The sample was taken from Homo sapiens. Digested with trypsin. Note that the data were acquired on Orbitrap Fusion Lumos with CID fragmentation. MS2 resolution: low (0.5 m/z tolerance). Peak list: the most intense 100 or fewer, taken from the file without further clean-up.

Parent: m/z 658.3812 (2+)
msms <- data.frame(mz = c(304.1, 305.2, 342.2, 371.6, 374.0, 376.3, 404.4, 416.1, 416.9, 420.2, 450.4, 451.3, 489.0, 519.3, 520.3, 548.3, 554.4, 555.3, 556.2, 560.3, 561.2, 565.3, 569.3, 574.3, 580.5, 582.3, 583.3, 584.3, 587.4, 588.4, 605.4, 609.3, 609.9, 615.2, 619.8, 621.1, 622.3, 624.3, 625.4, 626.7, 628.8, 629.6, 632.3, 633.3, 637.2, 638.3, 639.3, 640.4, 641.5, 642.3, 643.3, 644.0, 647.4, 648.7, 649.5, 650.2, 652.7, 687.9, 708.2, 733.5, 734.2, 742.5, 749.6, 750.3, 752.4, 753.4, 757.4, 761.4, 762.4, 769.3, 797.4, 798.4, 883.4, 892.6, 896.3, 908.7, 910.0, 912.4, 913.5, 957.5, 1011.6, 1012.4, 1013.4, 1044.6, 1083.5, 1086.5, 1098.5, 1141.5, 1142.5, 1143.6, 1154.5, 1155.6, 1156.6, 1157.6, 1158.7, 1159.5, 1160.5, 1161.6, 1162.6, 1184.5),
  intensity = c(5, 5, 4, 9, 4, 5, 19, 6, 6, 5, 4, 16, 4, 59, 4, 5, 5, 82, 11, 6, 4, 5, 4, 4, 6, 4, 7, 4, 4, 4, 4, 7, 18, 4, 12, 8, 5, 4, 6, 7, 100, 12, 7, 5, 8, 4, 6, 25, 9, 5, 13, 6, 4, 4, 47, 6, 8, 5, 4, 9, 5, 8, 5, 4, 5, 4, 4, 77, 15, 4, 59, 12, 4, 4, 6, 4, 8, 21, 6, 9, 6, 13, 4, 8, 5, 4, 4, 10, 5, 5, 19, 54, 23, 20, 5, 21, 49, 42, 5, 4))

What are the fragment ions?
y5 at 555.3; y7 +LE at 797.4; y8 +D at 912.4; b1 +[TMTpro]-V at 404.4; b2 +D at 519.3; b3 +L at 632.3; b4 +E at 761.4; b6 +PV at 957.5; b7 +S at 1044.6; a1 at 376.3; a4 at 733.5; parent-18(2+) at 649.5; b2 13C at 520.3; y5 13C at 556.2; b4 13C at 762.4; y7 13C at 798.4; y8 13C at 913.5

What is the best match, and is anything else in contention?
[TMTpro]-VDLEPVSPR [confident]

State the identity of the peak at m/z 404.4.
The peak at m/z 404.4 is the ion b1, which here means the first residue (V), charge 1+.

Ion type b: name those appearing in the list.
b1, b2, b3, b4, b6 and b7.

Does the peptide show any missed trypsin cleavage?
Zero.

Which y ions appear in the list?
y5, y7 and y8.